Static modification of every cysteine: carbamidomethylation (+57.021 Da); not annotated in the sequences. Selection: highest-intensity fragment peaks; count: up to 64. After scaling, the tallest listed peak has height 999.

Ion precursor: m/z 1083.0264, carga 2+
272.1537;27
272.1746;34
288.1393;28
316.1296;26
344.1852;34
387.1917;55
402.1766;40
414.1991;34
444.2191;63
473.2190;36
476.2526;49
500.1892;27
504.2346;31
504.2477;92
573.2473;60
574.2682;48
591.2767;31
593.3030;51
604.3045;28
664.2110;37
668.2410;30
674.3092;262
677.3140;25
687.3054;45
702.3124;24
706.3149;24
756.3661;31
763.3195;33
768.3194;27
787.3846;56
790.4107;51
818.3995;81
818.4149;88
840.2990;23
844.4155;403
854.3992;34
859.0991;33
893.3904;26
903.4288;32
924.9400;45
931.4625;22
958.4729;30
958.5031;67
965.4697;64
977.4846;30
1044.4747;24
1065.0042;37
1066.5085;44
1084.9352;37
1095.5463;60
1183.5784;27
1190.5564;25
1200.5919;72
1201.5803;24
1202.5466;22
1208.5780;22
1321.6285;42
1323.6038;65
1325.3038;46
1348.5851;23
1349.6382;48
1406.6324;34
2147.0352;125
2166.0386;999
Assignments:
| m/z | ion |
|---|---|
| 272.1746 | y2+ |
| 387.1917 | y3+ |
| 414.1991 | int NEIG |
| 444.2191 | y4+ |
| 476.2526 | a5+ |
| 504.2477 | b5+ |
| 591.2767 | b6+ |
| 674.3092 | y6+ |
| 687.3054 | b7-H2O+ |
| 787.3846 | y7+ |
| 790.4107 | a8+ |
| 818.3995 | b8+ |
| 844.4155 | y8+ |
| 965.4697 | b9+ |
| 1183.5784 | y11-NH3+ |
| 1190.5564 | b11-H2O+ |
| 1200.5919 | y11+ |
| 1208.5780 | b11+ |
| 1321.6285 | b12+ |
Top candidate: FAVDASNLFNEIGLTEGDPR 99%
Molecular formula: C95H145N25O33; Matched intensity: 36%; Observed mass: 2164.038 Da; Order not fixed by the main ion series: F1-A5, N7-L8, N10-E11, T15-E16, P19-R20

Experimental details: organism=Flavobacterium johnsoniae. Sample conditions: medium: CYE medium. Cleaved with trypsin. The instrument used was timsTOF Pro.